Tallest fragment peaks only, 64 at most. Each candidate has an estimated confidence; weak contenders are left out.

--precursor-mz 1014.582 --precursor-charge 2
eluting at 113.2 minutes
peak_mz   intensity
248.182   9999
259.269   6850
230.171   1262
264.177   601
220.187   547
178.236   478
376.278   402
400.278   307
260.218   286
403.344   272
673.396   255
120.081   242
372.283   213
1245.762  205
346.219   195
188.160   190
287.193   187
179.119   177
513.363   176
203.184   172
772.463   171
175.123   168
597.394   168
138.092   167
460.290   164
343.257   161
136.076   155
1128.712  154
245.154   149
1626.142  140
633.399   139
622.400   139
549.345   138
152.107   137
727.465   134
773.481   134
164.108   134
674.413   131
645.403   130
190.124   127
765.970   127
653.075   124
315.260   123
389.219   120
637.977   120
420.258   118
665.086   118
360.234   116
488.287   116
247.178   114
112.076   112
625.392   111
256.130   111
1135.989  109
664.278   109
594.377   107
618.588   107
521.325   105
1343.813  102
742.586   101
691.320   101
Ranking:
1. (+229.16)-GLLC(+57.02)VYEGFLASLK(+229.16) | 0.90
PTMs: a TMT 6/10/11-plex tag on the N-terminus, carbamidomethylation on C4 and a TMT 6/10/11-plex tag on K14
Formula: C89[13C]8H156N18[15N]2O24S
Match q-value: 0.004
From protein: Protein YloV (yloV, O34751)
Position in protein: 191-204
Protein's organism: Bacillus subtilis
Precursor neutral mass: 2027.149 Da
Order not shown by the fragments: Y6-L13
Peak annotations: 120.08 is imm F | 136.08 is imm Y | 230.17 is cleaved tag | 287.19 is b1 | 372.28 is a2 | 376.28 is y1 | 400.28 is b2 | 513.36 is b3 | 645.40 is a4 | 673.40 is b4 | 772.46 is b5

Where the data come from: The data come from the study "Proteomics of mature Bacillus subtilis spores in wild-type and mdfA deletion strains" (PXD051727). The sample originates from Bacillus subtilis PY79. Conditions of this sample: strain: PY79; material: mature spores; extract: high pH reversed-phase peptide fraction; fraction: 8. Digestion protease: trypsin. Mass spectrometer used: Orbitrap Fusion.